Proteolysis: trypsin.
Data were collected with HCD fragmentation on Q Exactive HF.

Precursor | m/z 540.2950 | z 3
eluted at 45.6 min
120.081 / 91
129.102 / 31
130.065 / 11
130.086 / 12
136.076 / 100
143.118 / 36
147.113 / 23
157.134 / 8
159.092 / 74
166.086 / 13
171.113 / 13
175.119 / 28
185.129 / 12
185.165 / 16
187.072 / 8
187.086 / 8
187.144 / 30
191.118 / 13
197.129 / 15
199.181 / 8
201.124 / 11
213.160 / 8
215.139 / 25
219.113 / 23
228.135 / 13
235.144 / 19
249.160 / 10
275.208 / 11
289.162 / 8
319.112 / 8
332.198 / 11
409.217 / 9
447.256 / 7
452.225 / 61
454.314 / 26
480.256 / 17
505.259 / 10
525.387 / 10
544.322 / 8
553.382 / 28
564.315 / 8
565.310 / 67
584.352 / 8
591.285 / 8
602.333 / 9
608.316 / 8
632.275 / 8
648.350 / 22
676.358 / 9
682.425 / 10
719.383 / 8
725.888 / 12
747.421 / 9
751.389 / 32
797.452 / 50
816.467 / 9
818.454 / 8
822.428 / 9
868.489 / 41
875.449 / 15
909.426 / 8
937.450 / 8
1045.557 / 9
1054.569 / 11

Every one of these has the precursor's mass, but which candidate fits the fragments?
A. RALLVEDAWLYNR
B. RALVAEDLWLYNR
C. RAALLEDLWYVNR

Answer: A
Matched b and y ions: 13 for A, 7 for B and 2 for C.

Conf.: very strong
Identified fragments: 136.08 is Imm-Y; 157.13 is internal AL-28; 159.09 is Imm-W; 175.12 is y1; 185.13 is internal AL; 185.17 is internal LV-28; 187.07 is internal DA; 213.16 is internal LV; 289.16 is y2; 452.23 is y3; 454.31 is b4; 525.39 is a5; 553.38 is b5; 565.31 is y4; 682.43 is b6; 751.39 is y5; 797.45 is b7; 822.43 is y6; 868.49 is b8; 937.45 is y7; 1054.57 is b9